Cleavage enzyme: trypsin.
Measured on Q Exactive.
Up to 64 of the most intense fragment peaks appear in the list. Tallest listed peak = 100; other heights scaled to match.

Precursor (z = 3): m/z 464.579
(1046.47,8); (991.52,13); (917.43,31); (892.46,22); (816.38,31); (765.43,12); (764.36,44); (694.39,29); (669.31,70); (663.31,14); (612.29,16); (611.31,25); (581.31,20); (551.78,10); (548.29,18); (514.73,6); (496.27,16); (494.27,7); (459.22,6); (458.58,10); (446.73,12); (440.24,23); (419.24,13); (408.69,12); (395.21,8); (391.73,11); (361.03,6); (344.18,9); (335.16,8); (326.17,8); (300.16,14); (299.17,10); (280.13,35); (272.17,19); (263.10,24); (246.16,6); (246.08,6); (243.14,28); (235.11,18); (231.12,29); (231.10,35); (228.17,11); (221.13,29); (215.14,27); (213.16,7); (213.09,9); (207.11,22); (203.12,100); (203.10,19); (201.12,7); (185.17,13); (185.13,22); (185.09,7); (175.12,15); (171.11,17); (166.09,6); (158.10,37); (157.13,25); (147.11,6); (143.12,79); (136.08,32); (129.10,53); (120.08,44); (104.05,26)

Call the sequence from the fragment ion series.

The precursor has m/z 464.579 and charge 3+, which gives a neutral mass of 1390.715 Da.

The y series goes from the C-terminus, and its starting value is water plus a proton (19.018):
y1 175.12: +156.10 = R
y2 272.17: +97.05 = P
y3 419.24: +147.07 = F
y4 548.29: +129.05 = E
y5 663.31: +115.02 = D
y6 764.36: +101.05 = T
y7 892.46: +128.10 = K
y8 991.52: +99.06 = V
Whole peptide (MH+) minus the last y ion: 400.20 = an unassigned stretch

Partial sequence: (400.20 Da)VKTDEFPR.

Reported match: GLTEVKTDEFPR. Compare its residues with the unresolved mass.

The gap of 400.20 is GLTE, calculated 400.196.
Peptide mass: 1390.709 Da (calculated).

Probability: 0.99
Peak assignments: 120.08 (F immonium); 143.12 (a2); 171.11 (b2); 175.12 (y1); 272.17 (y2); 326.17 (internal LTE-H2O); 344.18 (internal LTE); 419.24 (y3); 446.73 (y7²⁺); 458.58 (prec-H2O³⁺); 496.27 (y8²⁺); 548.29 (y4); 551.78 (b10-H2O²⁺); 611.31 (y10²⁺); 663.31 (y5); 764.36 (y6); 892.46 (y7); 991.52 (y8)